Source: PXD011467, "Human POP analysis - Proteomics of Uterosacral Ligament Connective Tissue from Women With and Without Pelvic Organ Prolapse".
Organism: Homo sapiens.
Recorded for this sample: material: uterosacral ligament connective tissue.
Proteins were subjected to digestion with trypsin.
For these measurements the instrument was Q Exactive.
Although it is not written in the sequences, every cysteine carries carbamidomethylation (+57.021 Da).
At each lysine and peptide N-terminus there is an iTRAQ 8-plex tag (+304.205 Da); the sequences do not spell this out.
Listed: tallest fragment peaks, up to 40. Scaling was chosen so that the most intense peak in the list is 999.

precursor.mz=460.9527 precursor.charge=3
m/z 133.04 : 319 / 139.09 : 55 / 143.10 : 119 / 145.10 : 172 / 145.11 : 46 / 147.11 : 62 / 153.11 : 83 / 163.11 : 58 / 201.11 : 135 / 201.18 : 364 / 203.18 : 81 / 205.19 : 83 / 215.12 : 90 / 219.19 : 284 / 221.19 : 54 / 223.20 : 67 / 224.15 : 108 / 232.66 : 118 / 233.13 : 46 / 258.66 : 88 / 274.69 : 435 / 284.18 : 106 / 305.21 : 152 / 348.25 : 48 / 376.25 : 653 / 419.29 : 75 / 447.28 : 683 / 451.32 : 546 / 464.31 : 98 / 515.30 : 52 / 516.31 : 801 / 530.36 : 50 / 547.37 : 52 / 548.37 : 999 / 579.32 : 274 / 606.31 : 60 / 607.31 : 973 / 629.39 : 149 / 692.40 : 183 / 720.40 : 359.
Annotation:
451.32: y1 +K
548.37: y2 +P
274.69: y2^2
376.25: b1 +A
447.28: b2 +A
607.31: b3 +C
720.40: b4 +L
530.36: y2-H2O
348.25: a1
419.29: a2
579.32: a3
692.40: a4
133.04: immonium C(cam)
305.21: tag ion
Possible sequences: {"AACLLPK": 0.99}
Formula: C48[13C]14H109N15[15N]2O15S
Calculated mass: 1379.8420 Da
Cleavages seen: 6 of 6
Observed mass: 1379.836 Da
Residues the ladder does not order: none